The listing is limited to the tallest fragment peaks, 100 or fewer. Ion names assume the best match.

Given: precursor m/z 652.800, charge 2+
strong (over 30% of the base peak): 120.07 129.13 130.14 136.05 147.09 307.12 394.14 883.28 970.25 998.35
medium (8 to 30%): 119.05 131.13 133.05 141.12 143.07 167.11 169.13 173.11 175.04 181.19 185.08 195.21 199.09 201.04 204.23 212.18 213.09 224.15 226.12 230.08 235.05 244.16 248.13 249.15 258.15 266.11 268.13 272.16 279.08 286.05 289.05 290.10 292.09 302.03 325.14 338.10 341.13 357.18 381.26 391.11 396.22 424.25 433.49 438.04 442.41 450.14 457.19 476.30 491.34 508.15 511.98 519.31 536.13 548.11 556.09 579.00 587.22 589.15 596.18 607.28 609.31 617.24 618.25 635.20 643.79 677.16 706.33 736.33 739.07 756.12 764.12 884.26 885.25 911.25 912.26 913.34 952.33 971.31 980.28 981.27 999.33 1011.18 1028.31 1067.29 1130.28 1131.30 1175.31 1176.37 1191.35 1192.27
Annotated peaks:
Imm-F 120.07
y1-18 129.13
Imm-Y 136.05
y1 147.09
a2 249.15
y2-18 289.05
y2 307.12
y3 394.14
y7^2 457.19
b4 548.11
p-18^2 643.79
b5 677.16
b6 764.12
b7 911.25
b7 13C 912.26
b8-18 980.28
b8 998.35
b8 13C 999.33
y8 1028.31
y9 1191.35
y9 13C 1192.27
Interpretation: IYDRESFSC(cam)K [secure]
Chemical formula: C56H85N15O19S
Calculated monoisotopic mass: 1303.5867 Da
Matched intensity: 35%
Precursor neutral mass: 1303.585 Da
Order not fixed by the main ion series: none

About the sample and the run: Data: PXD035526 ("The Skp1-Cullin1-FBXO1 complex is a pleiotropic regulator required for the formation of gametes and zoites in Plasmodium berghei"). This sample is of Plasmodium berghei anka origin. Conditions of this sample: strain: ANKA; extract: anti-HA co-immunoprecipitation. MS2 resolution: low (0.5 m/z tolerance).